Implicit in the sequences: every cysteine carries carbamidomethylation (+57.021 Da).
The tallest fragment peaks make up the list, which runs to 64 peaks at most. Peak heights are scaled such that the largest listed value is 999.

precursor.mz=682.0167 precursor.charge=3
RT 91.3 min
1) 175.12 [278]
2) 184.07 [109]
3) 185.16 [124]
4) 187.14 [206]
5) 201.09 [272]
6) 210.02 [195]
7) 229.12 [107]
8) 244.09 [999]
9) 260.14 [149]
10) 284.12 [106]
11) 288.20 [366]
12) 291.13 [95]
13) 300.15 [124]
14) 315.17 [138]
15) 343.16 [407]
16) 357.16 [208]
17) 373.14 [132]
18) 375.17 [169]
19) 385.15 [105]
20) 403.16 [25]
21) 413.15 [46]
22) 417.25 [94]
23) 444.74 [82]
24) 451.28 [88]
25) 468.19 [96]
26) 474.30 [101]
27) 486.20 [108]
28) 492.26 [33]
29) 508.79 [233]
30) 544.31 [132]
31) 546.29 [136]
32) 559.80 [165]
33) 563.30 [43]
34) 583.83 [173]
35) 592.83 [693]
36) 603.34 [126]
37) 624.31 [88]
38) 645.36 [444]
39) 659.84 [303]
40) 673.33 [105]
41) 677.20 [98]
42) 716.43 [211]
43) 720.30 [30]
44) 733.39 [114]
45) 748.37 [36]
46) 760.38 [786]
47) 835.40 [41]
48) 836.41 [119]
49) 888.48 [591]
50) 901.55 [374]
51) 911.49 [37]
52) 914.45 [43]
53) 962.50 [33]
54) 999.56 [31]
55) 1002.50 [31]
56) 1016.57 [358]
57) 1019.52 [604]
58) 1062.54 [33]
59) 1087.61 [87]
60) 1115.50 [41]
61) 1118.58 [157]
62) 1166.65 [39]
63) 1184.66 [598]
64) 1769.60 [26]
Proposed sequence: DQECLTIPAN[+0.9840]GKIESVLR, 0.99
Elemental formula: C86H146N24O31S; Intensity explained: 46%; Bonds covered: 11 of 17; Protein: Plasminogen (LOC106571394, A0A1S3MAB2); Residues: 70-87; Measured neutral mass: 2043.028 Da; Residues the ladder does not order: D1-Q2, C4-I7, G11-K12, S15-V16
Ions assigned:
1) 175.12 [278] y1
2) 184.07 [109] unknown
3) 185.16 [124] unknown
4) 187.14 [206] unknown
5) 201.09 [272] unknown
6) 210.02 [195] unknown
7) 229.12 [107] unknown
8) 244.09 [999] b2
9) 260.14 [149] unknown
10) 284.12 [106] internal PAN[+0.9840]
11) 288.20 [366] y2
12) 291.13 [95] unknown
13) 300.15 [124] unknown
14) 315.17 [138] unknown
15) 343.16 [407] unknown
16) 357.16 [208] internal CLT-H2O
17) 373.14 [132] b3
18) 375.17 [169] internal CLT
19) 385.15 [105] internal ECL-H2O
20) 403.16 [25] internal ECL
21) 413.15 [46] unknown
22) 417.25 [94] unknown
23) 444.74 [82] unknown
24) 451.28 [88] y8(2+)
25) 468.19 [96] unknown
26) 474.30 [101] y4
27) 486.20 [108] unknown
28) 492.26 [33] unknown
29) 508.79 [233] y9(2+)
30) 544.31 [132] y10(2+)
31) 546.29 [136] unknown
32) 559.80 [165] unknown
33) 563.30 [43] unknown
34) 583.83 [173] y11-H2O(2+)
35) 592.83 [693] y11(2+)
36) 603.34 [126] y5
37) 624.31 [88] unknown
38) 645.36 [444] unknown
39) 659.84 [303] unknown
40) 673.33 [105] unknown
41) 677.20 [98] unknown
42) 716.43 [211] y6
43) 720.30 [30] unknown
44) 733.39 [114] unknown
45) 748.37 [36] unknown
46) 760.38 [786] unknown
47) 835.40 [41] unknown
48) 836.41 [119] unknown
49) 888.48 [591] unknown
50) 901.55 [374] y8
51) 911.49 [37] unknown
52) 914.45 [43] unknown
53) 962.50 [33] unknown
54) 999.56 [31] y9-NH3
55) 1002.50 [31] unknown
56) 1016.57 [358] y9
57) 1019.52 [604] unknown
58) 1062.54 [33] unknown
59) 1087.61 [87] y10
60) 1115.50 [41] unknown
61) 1118.58 [157] unknown
62) 1166.65 [39] y11-H2O
63) 1184.66 [598] y11
64) 1769.60 [26] unknown

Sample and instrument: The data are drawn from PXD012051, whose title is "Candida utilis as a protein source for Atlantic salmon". The sample was sourced from Salmo salar. The sample: material: blood plasma. Cleavage enzyme: trypsin. Mass spectrometer used: Q Exactive.